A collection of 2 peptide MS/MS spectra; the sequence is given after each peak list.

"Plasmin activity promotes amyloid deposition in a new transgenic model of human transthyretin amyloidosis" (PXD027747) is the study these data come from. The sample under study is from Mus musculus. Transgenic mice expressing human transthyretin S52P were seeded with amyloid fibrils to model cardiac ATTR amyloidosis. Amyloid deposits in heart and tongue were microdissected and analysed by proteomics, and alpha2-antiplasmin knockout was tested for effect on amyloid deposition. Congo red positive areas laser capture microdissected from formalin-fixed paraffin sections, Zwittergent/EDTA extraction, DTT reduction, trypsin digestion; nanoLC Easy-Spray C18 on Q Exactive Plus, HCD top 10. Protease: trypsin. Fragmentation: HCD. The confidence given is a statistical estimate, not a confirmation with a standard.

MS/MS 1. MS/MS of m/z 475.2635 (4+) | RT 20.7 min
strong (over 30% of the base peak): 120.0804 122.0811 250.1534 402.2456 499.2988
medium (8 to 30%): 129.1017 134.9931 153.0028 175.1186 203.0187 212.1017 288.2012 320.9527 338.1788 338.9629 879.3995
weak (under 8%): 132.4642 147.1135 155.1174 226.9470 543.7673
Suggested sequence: SLHTLFGDKLCAIPNLR (fairly high)
Calculated mass: 1897.0244 Da; Explained intensity: 62%; Measured neutral mass: 1897.025 Da
Fragment ions:
imm(F) 120.0804
y1 175.1186
int PN 212.1017
y4^2 250.1534
y2 288.2012
b3 338.1788
y3 402.2456
y4 499.2988

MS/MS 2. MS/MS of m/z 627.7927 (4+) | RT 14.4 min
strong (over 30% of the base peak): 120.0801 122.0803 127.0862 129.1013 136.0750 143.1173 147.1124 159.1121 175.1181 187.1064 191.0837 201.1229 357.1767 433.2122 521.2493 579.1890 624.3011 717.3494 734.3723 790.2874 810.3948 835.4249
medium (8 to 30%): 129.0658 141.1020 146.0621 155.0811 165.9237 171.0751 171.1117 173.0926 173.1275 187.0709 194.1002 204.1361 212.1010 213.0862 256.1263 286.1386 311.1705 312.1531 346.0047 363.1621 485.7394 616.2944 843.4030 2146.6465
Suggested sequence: MSGECAPNVSVSVSTSHTTISGGGSR (fairly high)
Calculated mass: 2507.1381 Da; Explained intensity: 37%; Measured neutral mass: 2507.142 Da
Fragment ions:
y1 175.1181
a2 191.0837
int PNV 311.1705
y5 433.2122
y11-H2O^2 521.2493
b6 579.1890
y7-NH3 616.2944
y13^2 624.3011
y15^2 717.3494
y8 734.3723
b8 790.2874
y17^2 810.3948
y9 835.4249